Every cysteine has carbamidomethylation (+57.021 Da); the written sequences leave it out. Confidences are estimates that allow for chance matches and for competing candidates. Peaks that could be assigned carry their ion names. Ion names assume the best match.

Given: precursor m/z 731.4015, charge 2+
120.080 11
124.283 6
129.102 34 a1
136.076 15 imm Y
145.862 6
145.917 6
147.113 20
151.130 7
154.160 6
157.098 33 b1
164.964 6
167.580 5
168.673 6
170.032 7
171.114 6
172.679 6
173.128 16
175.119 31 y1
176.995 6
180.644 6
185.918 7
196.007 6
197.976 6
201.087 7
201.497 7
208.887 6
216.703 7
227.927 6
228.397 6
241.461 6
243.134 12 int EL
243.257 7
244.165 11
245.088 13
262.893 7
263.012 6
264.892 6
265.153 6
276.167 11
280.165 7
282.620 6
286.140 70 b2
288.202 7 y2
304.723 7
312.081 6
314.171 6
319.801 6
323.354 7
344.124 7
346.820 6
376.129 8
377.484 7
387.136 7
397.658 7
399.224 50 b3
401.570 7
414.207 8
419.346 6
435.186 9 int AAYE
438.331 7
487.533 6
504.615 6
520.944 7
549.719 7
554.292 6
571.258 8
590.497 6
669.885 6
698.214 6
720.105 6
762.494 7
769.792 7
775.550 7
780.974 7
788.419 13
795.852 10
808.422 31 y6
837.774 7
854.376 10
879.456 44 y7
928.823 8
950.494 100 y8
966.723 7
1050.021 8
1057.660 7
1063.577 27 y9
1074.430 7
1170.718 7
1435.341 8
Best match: (+43.01)-LELLAAYEEVIR
P(correct): 0.99
Alternative assignments: none in contention
Monoisotopic mass: 1460.7875 Da | Error: +0.7 ppm | Matched intensity: 45% | Bond coverage: 8 of 11 | Source protein: Drebrin (DBN1, Q16643) | Protein positions: 11-22 | Order taken from the database: Y7-V10

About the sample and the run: The sample was sourced from Homo sapiens. Conditions of this sample: clinical group: histologically normal; time: adult; material: CD4+ T cells; extract: basic reversed-phase peptide fractionation; method: basic reversed-phase fractionation, LTQ Orbitrap Elite; fraction: 18. The peptides come from proteins digested with trypsin. Fragmentation technique: HCD.